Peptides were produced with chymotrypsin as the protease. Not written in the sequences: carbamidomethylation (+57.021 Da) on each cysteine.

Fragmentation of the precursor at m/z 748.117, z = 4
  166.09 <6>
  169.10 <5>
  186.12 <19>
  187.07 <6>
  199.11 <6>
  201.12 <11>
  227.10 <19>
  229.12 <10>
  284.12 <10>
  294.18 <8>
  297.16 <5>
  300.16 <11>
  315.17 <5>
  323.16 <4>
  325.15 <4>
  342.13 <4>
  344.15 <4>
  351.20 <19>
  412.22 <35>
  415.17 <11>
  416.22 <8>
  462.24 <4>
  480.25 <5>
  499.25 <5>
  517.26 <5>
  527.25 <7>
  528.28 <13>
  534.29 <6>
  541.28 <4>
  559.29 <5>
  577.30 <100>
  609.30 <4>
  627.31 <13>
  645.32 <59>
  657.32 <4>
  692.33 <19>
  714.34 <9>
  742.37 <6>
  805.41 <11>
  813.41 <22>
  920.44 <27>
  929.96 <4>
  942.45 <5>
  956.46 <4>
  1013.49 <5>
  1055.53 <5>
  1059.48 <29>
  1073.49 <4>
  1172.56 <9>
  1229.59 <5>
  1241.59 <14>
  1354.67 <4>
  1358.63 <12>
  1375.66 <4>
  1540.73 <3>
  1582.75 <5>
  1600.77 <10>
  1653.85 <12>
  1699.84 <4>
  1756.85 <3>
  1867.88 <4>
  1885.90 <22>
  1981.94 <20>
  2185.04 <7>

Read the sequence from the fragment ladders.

The precursor appears at m/z 748.117 with charge 4+; its neutral mass is 2988.439 Da.

y ladder from the C-terminus, baseline water + proton = 19.018:
y1 166.09: +147.07 = F
y2 294.18: +128.09 = K
y3 351.20: +57.02 = G
y4 480.25: +129.05 = E
y5 577.30: +97.05 = P
y6 692.33: +115.03 = D
y7 805.41: +113.08 = L/I
y8 920.44: +115.03 = D
Difference between MH+ and the last y ion: 2069.01 = an unassigned stretch

b ions: N-terminus first, starting mass one proton (1.007):
b? 416.22: +415.21 = an unassigned stretch
b? 517.26: +101.04 = T
b? 645.32: +128.06 = Q
b? 742.37: +97.05 = P
b? 813.41: +71.04 = A
b? 1059.48: +246.07 = a gap that could be D + M
b? 1172.56: +113.08 = L/I
b? 1229.59: +57.03 = G
b? 1358.63: +129.04 = E
b? 1600.77: +242.14 = a gap that could be E + L/I, or K + N
b? 1699.84: +99.07 = V
b? 1756.85: +57.01 = G
b? 1885.90: +129.05 = E
b? 2185.04: +299.14 = an unassigned stretch

The complement of y 920.44 lies 184.11 from b 1885.90: a gap that could be A + L/I

Result: <gap 415.21>TQPA<gap 246.07>LGE<gap 242.14>VGE<gap 184.11>DLDPEGKF, incomplete where a mass is shown. Read L as L or I.

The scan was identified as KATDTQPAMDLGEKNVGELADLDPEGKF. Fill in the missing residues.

415.21 = KATD (calculated 415.207)
246.07 = MD (calculated 246.067)
242.14 = KN (calculated 242.138)
184.11 = LA (calculated 184.121)
Total: 2988.439 Da calculated, 2988.439 Da from the precursor.

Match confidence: 98%
Ion assignments: 166.09 = y1, 169.10 = int. PA, 186.12 = int. GK, 187.07 = int. GE, 199.11 = int. PE-CO, 201.12 = int. DL-CO, 227.10 = int. PE, 229.12 = int. DL, 284.12 = int. PEG, 294.18 = y2, 297.16 = int. QPA, 300.16 = int. LGE, 315.17 = int. GEK, 323.16 = b6++, 342.13 = int. DPE, 344.15 = int. DLD, 351.20 = y3, 412.22 = int. PEGK, 415.17 = int. PAMD, 416.22 = b4, 462.24 = y4-H2O, 480.25 = y4, 499.25 = b5-H2O, 517.26 = b5, 559.29 = y5-H2O, 577.30 = y5, 627.31 = b6-H2O, 645.32 = b6, 692.33 = y6, 742.37 = b7, 805.41 = y7, 813.41 = b8, 920.44 = y8, 1059.48 = b10, 1172.56 = b11, 1229.59 = b12, 1358.63 = b13, 1582.75 = b15-H2O, 1600.77 = b15, 1699.84 = b16, 1756.85 = b17, 1867.88 = b18-H2O, 1885.90 = b18, 1981.94 = b19-NH3, 2185.04 = b21